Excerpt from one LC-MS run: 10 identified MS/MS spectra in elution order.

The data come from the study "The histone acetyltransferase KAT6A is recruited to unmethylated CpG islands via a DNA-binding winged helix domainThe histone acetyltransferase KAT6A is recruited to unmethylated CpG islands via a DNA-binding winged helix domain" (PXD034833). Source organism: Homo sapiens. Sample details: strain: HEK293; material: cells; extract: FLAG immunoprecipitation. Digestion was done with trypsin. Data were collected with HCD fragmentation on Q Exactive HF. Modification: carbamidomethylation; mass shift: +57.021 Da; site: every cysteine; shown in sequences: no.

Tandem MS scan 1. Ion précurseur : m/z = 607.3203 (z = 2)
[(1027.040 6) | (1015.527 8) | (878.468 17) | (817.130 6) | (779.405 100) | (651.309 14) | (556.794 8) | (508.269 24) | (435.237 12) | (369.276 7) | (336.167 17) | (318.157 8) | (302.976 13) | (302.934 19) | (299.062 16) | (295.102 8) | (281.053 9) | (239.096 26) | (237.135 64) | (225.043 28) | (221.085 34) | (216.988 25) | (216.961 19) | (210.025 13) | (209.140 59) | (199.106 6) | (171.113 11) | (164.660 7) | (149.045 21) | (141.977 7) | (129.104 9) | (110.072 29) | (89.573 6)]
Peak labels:
779.405  y6+
878.468  y7+
1015.527  y8+
508.269  y8++
556.794  y9++
199.106  b2+
336.167  b3+
435.237  b4+
129.104  y1-H2O+
318.157  b3-H2O+
171.113  a2+
110.072  Imm-H
Rank 1: TPHVPYRESK
Assignment confidence: fairly confident, 90%
Theoretical neutral mass: 1212.6251 Da
Matched intensity: 38%
Cleavages seen: 4 of 9
Neutral mass: 1212.626 Da
Residues whose order the peaks leave open: P5-K10

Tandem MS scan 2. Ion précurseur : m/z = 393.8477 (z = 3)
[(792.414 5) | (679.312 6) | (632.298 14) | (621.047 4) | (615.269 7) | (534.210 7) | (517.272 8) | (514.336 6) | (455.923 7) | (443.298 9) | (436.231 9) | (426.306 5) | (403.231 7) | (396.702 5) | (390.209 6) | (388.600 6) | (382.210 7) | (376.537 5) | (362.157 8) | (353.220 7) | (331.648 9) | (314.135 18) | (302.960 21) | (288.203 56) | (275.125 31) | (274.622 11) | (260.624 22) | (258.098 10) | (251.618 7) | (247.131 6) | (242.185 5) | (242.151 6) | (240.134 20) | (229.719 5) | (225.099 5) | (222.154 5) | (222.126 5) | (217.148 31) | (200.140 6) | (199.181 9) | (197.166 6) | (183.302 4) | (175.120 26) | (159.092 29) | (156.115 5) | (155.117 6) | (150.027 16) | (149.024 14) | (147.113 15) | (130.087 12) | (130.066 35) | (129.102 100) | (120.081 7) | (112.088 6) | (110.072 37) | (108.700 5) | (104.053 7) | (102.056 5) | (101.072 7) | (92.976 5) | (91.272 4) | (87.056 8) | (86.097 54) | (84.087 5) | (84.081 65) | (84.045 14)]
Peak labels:
175.120  y1+
288.203  y2+
403.231  y3+
517.272  y4+
632.298  y5+
275.125  b2+
362.157  b3+
274.622  b4++
615.269  y5-NH3+
247.131  a2+
86.097  Imm-L/I
87.056  Imm-N
110.072  Imm-H
112.088  Imm-R-NH3
159.092  Imm-W
Rank 1: HHSWDNDIR
Assignment confidence: confident, 99%
Theoretical neutral mass: 1178.5217 Da
Matched intensity: 33%
Cleavages seen: 7 of 8
Neutral mass: 1178.521 Da
Residues whose order the peaks leave open: none

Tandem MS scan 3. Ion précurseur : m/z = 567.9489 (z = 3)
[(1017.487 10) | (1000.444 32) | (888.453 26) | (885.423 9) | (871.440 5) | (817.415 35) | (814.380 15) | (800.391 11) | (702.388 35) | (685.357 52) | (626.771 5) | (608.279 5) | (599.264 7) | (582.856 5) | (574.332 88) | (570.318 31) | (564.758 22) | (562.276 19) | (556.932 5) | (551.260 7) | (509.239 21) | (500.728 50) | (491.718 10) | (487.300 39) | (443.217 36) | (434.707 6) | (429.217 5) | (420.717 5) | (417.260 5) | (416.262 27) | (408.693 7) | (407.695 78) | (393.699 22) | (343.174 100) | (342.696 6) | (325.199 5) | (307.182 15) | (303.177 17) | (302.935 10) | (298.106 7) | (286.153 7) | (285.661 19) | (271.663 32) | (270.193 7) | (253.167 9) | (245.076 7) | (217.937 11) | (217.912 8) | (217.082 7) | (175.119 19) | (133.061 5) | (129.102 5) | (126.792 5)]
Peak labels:
175.119  y1+
303.177  y2+
416.262  y3+
487.300  y4+
574.332  y5+
702.388  y6+
817.415  y7+
888.453  y8+
1017.487  y9+
270.193  b2+
570.318  b4+
285.661  b4++
343.174  b5++
814.380  b6+
407.695  b6++
885.423  b7+
443.217  b7++
1000.444  b8+
500.728  b8++
564.758  b9++
608.279  b10++
286.153  y2-NH3+
685.357  y6-NH3+
342.696  y6-H2O++
800.391  y7-NH3+
253.167  b2-NH3+
434.707  b7-NH3++
491.718  b8-H2O++
599.264  b10-H2O++
562.276  p-NH3+++
217.082  internal DE-CO
245.076  internal DE
Rank 1: LRYHDEADQSALQR
Assignment confidence: confident, 99%
Theoretical neutral mass: 1700.8230 Da
Matched intensity: 81%
Cleavages seen: 11 of 13
Neutral mass: 1700.825 Da
Residues whose order the peaks leave open: L1-R2, Y3-H4

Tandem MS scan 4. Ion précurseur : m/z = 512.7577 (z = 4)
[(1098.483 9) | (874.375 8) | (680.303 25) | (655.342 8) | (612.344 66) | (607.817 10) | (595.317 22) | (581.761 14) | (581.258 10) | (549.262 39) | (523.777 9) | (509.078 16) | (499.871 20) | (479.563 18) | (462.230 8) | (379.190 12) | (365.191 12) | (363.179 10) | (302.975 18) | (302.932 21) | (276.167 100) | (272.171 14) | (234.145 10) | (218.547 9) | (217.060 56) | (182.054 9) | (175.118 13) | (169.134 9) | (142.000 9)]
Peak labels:
175.118  y1+
276.167  y2+
462.230  y4+
549.262  y5+
680.303  y6+
874.375  y8+
479.563  y14+++
612.344  b5+
595.317  b5-NH3+
607.817  b12-NH3++
363.179  internal PGAH
Rank 1: QIVRDPGAHSLGHMSADTR
Assignment confidence: fairly confident, 90%
Theoretical neutral mass: 2047.0018 Da
Matched intensity: 55%
Cleavages seen: 7 of 18
Neutral mass: 2047.002 Da
Residues whose order the peaks leave open: Q1-D5, P6-L11, G12-H13, A16-D17

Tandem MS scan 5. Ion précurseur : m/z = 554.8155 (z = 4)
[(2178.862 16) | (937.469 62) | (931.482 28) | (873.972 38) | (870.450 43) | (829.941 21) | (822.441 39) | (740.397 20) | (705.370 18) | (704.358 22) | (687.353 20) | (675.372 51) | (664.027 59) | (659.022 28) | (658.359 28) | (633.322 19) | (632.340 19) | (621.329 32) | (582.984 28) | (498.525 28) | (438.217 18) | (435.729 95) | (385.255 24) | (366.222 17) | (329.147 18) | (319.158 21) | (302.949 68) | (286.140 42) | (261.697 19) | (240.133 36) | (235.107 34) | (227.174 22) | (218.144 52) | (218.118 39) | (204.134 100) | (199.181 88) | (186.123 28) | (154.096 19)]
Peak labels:
204.134  y2+
319.158  y3+
633.322  y6+
704.358  y7+
740.397  y13++
873.972  y16++
582.984  y16+++
931.482  y17++
621.329  y17+++
664.027  y18+++
227.174  b2+
186.123  y2-H2O+
199.181  a2+
329.147  internal NVD
Rank 1: LLKDGPLYRLNTKATNVDGK
Assignment confidence: fairly confident, 90%
Theoretical neutral mass: 2215.2325 Da
Matched intensity: 38%
Cleavages seen: 8 of 19
Neutral mass: 2215.233 Da
Residues whose order the peaks leave open: G5-L7, Y8-K13, T15-V17, G19-K20

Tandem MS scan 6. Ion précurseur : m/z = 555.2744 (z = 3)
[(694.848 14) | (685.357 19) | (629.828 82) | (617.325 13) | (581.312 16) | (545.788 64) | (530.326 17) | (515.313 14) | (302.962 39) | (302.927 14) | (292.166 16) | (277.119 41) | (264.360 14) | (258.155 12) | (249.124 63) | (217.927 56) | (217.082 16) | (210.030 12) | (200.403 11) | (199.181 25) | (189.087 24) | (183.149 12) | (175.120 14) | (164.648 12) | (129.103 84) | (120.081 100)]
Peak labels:
175.120  y1+
515.313  y4+
258.155  y4++
545.788  y9++
581.312  y10++
629.828  y11++
277.119  b2+
685.357  y12-H2O++
249.124  a2+
120.081  Imm-F
Rank 1: FEEPAPLSYDSRPR
Assignment confidence: fairly confident, 90%
Theoretical neutral mass: 1662.8002 Da
Matched intensity: 53%
Cleavages seen: 6 of 13
Neutral mass: 1662.801 Da
Residues whose order the peaks leave open: F1-E2, P6-D10, S11-P13

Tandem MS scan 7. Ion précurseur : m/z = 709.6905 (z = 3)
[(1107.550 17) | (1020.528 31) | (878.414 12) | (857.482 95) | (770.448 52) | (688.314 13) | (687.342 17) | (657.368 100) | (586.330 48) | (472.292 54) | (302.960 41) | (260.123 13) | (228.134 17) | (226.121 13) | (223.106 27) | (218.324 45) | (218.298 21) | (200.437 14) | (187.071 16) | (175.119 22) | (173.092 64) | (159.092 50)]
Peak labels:
175.119  y1+
472.292  y4+
586.330  y5+
657.368  y6+
770.448  y7+
857.482  y8+
687.342  b8+
228.134  y4-NH3++
187.071  internal GE
Rank 1: AANKSGTGFGESYSLANPSIR
Assignment confidence: fairly confident, 90%
Theoretical neutral mass: 2126.0392 Da
Matched intensity: 54%
Cleavages seen: 7 of 20
Neutral mass: 2126.050 Da
Residues whose order the peaks leave open: A1-G8, F9-Y13, P18-I20

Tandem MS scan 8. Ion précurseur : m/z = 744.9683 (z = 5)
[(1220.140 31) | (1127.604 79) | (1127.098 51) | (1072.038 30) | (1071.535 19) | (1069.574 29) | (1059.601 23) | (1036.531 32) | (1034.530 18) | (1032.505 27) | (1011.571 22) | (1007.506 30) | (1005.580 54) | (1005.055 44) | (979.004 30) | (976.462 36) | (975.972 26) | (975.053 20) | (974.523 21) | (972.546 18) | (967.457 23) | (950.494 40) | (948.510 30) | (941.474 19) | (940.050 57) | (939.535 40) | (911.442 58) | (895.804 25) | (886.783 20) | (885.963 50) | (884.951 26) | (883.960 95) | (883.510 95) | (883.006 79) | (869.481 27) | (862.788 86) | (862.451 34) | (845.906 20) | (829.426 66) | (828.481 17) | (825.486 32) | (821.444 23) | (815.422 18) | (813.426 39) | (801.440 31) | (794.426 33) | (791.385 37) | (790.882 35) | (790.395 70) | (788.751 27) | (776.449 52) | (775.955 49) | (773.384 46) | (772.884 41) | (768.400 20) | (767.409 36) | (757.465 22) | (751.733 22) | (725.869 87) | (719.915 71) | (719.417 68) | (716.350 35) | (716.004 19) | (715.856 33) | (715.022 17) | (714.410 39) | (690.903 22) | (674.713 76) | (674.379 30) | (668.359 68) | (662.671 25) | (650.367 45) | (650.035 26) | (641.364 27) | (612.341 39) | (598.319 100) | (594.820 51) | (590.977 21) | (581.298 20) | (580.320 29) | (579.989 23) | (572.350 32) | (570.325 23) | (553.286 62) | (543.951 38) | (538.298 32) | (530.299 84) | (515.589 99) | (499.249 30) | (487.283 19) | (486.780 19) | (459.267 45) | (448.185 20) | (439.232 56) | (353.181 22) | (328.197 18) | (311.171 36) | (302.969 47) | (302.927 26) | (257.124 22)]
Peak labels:
459.267  y5+
572.350  y6+
757.465  y8+
972.546  y11+
486.780  y11++
1059.601  y12+
530.299  y12++
594.820  y13++
668.359  y14++
725.869  y15++
790.395  y16++
911.442  y19++
975.972  y20++
1032.505  y21++
715.856  b11++
772.884  b12++
515.589  b12+++
829.426  b13++
553.286  b13+++
885.963  b14++
590.977  b14+++
950.494  b15++
979.004  b16++
1007.506  b17++
1071.535  b18++
845.906  y17-NH3++
967.457  y20-NH3++
257.124  b4-NH3++
941.474  b15-H2O++
487.283  y11++ isotope
773.384  b12++ isotope
1072.038  b18++ isotope
Rank 1: MRLEKEIETYHNLLEGGQEDFESSGAGKIGLGGR
Assignment confidence: fairly confident, 90%
Theoretical neutral mass: 3719.8213 Da
Matched intensity: 33%
Cleavages seen: 16 of 33
Neutral mass: 3719.805 Da
Residues whose order the peaks leave open: M1-H11, S24-A26, G27-K28, G30-R34

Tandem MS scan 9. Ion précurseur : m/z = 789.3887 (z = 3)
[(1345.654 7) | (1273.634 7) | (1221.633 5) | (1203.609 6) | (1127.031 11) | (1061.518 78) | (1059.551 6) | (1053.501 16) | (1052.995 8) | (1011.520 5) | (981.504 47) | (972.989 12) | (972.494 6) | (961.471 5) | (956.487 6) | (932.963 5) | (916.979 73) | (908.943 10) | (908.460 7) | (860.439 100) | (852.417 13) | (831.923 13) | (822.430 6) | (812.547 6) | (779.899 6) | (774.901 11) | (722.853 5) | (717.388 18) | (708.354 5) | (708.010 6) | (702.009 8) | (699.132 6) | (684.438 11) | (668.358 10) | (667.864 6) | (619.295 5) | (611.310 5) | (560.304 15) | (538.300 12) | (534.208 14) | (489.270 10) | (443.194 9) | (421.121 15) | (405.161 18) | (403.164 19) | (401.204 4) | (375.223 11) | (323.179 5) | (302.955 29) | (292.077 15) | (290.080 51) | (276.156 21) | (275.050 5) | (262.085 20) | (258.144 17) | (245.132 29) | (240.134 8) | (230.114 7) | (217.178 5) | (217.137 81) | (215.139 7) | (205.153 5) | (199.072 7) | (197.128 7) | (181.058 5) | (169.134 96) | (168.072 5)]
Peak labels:
276.156  y2+
375.223  y3+
489.270  y4+
560.304  y5+
852.417  y7+
1221.633  y10+
611.310  y10++
667.864  y11++
717.388  y12++
774.901  y13++
831.923  y14++
860.439  y15++
916.979  y16++
981.504  y17++
1061.518  y18++
708.010  y18+++
1127.031  y19++
245.132  b2+
405.161  b3+
534.208  b4+
708.354  b12++
258.144  y2-H2O+
1203.609  y10-H2O+
908.460  y16-NH3++
972.494  y17-H2O++
972.989  y17-NH3++
1052.995  y18-NH3++
217.137  a2+
262.085  internal CE-CO
290.080  internal CE
292.077  internal MC
403.164  internal CEL
421.121  internal MCE
1053.501  y18-NH3++ isotope
Rank 1: LMCELGNDVINRVYEANVEK
Assignment confidence: confident, 99%
Theoretical neutral mass: 2365.1406 Da
Matched intensity: 70%
Cleavages seen: 16 of 19
Neutral mass: 2365.144 Da
Residues whose order the peaks leave open: N11-R12, Y14-E15, E19-K20

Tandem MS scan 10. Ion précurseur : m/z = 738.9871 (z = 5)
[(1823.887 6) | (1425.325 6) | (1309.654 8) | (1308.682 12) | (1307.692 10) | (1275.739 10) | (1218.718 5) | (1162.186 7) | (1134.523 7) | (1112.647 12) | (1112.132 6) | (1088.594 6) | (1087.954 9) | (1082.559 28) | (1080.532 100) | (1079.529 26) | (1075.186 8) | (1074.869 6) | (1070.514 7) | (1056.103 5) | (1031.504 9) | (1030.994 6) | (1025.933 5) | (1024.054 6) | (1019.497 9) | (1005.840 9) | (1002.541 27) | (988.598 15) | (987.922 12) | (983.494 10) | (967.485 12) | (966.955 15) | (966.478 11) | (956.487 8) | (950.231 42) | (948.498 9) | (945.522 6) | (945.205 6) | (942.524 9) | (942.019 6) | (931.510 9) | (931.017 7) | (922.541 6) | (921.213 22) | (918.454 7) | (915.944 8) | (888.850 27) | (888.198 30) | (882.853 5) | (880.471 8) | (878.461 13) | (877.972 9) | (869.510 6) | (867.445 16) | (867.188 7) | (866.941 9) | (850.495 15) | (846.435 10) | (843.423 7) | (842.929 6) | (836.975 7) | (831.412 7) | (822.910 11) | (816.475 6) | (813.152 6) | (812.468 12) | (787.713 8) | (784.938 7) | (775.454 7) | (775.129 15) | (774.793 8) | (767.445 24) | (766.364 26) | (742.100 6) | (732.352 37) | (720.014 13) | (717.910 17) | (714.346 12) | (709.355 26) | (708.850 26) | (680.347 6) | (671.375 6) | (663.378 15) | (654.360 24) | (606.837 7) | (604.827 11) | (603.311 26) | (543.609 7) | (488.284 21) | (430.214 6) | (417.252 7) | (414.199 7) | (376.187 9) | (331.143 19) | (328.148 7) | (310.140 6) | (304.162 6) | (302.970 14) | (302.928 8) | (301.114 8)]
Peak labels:
304.162  y2+
417.252  y3+
488.284  y4+
603.311  y5+
732.352  y6+
831.412  y7+
918.454  y8+
1019.497  y9+
1134.523  y10+
680.347  y12++
708.850  y13++
766.364  y14++
822.910  y15++
915.944  y16++
966.478  y17++
1030.994  y18++
1079.529  y19++
720.014  y19+++
1080.532  y29+++
922.541  b8+
717.910  b13++
767.445  b14++
931.017  b17++
1024.054  b18++
714.346  y6-H2O+
1070.514  y19-H2O++
310.140  internal PET-H2O
328.148  internal PET
709.355  y13++ isotope
931.510  b17++ isotope
1031.504  y18++ isotope
Rank 1: IIPKPEFPRADGIVPETWIDGPKDTSVEDALER
Assignment confidence: confident, 99%
Theoretical neutral mass: 3689.8941 Da
Matched intensity: 40%
Cleavages seen: 20 of 32
Neutral mass: 3689.899 Da
Residues whose order the peaks leave open: I1-K4, P5-P8, R9-I13, P22-K23, E32-R33